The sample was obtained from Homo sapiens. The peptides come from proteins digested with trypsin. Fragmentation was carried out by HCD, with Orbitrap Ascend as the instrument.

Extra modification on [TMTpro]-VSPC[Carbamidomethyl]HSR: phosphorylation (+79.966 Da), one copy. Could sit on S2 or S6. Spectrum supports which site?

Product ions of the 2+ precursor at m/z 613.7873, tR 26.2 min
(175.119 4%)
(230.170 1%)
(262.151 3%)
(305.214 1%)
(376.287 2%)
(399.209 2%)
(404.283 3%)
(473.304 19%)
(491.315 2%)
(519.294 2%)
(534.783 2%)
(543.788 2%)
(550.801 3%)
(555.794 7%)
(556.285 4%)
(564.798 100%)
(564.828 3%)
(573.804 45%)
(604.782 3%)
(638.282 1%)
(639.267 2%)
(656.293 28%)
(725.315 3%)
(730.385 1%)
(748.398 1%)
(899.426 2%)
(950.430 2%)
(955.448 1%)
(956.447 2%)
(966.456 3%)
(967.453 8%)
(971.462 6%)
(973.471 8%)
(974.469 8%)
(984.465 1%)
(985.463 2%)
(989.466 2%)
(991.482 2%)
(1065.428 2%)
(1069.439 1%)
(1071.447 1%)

Looking at y2+ at 262.151, y3+ at 399.209 and y5+ at 656.293, the match is with S2, not with S6. It is on S2, making the peptide [TMTpro]-VS[Phospho]PC[Carbamidomethyl]HSR.

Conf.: 99%
Peak assignments:
564.798: prec-H3PO4++
656.293: y5+
473.304: b2-H3PO4+
175.119: y1+
604.782: prec-H2O++
404.283: b1+
725.315: y6-H3PO4+
262.151: y2+
399.209: y3+
376.287: a1+
639.267: y5-NH3+
305.214: intact tag
638.282: y5-H2O+
730.385: b4-H3PO4+